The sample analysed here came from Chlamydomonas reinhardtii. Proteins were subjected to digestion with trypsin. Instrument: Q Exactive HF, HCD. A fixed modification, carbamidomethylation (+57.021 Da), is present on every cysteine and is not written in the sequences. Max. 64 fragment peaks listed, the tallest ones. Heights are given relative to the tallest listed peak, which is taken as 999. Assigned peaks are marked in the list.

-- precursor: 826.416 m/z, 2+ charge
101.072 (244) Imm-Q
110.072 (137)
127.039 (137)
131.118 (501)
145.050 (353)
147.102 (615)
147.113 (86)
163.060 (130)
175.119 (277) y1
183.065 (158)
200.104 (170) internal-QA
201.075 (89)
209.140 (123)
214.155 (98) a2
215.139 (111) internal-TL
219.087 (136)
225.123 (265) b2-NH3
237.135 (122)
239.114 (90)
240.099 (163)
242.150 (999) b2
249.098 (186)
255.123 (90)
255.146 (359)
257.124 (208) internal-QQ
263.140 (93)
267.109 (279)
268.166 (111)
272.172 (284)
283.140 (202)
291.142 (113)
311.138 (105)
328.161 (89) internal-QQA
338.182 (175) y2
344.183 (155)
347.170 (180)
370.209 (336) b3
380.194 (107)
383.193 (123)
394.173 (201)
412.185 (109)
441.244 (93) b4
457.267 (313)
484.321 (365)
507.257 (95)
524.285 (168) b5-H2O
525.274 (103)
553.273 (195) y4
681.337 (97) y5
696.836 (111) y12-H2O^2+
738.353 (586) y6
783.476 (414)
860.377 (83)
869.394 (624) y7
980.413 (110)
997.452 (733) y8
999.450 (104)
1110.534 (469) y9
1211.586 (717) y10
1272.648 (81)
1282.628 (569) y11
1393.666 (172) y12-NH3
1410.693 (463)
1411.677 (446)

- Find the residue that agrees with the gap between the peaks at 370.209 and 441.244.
  The separation is 71.035, consistent with alanine (A) at residue mass 71.037.

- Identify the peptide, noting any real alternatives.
  IQQATLQMGQSQYR 99%

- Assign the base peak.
  The signal at m/z 242.150 is annotated b2: the first 2 residues (IQ), charge 1+.

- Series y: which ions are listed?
  y1, y2, y4, y5, y6, y7, y8, y9, y10 and y11.

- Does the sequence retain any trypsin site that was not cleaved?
  No missed cleavages.